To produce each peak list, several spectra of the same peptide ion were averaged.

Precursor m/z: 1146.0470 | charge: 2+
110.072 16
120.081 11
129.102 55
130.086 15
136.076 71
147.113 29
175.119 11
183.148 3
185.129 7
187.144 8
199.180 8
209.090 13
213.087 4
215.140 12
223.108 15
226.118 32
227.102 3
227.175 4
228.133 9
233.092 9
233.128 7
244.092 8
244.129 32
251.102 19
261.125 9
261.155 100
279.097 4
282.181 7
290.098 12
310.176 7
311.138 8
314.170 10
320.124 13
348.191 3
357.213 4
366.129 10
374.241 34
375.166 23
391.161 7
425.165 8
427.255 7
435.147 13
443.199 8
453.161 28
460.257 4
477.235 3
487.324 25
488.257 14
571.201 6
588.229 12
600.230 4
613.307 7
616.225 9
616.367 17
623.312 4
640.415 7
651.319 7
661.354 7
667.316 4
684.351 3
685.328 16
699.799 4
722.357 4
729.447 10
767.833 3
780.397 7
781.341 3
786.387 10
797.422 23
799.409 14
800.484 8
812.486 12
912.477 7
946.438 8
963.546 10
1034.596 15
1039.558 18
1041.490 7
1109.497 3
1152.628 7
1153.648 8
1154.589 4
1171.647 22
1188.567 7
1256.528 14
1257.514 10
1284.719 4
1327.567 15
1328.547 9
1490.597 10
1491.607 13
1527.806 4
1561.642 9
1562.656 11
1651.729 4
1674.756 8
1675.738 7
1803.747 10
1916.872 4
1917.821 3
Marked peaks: {"y1 +K": 147.113, "y2 +N": 261.155, "y3 +I": 374.241, "y4 +L": 487.324, "y5 +E": 616.367, "y6 +I": 729.447, "y7 +A": 800.484, "y8 +Y": 963.546, "y9 +A": 1034.596, "y10 +H": 1171.647, "y11 +L": 1284.719, "b2 +YS": 251.102, "b4 +SD": 453.161, "b5 +Y": 616.225, "b10": 1257.514, "b11 +A": 1328.547, "b12 +Y": 1491.607, "b13 +A": 1562.656, "b14 +I": 1675.738, "b16 +EL": 1917.821, "y1-H2O": 129.102, "y1-NH3": 130.086, "y2-NH3": 244.129, "y3-NH3": 357.213, "y10-H2O": 1153.648, "b2-H2O": 233.092, "b3-H2O": 320.124, "b4-H2O": 435.147, "a2": 223.108, "a4": 425.165, "a5": 588.229, "int(AI)": 185.129, "int(LI-CO)": 199.180, "int(LI)": 227.175, "int(IN)": 228.133, "int(DY)": 279.097, "int(SSD)": 290.098, "int(YF)": 311.138, "int(AIE)": 314.170, "int(YAI)": 348.191, "int(SDY)": 366.129, "int(AIEL)": 427.255, "int(HAYA)": 443.199, "int(YAIE)": 477.235, "H immonium": 110.072, "F immonium": 120.081, "Y immonium": 136.076}
Peptide call: YSSDYFDQ(+0.98)LHAYAIELINK, 99%
Modifications: deamidation on Q8 | Chemical formula: C106H151N23O34 | Share of listed intensity explained: 62% | Cleavages seen: 14 of 18 | Order taken from the database: Y1-S2, S3-D4, F6-Q8

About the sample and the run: Biological source: Escherichia coli. Which fragmentation method? HCD.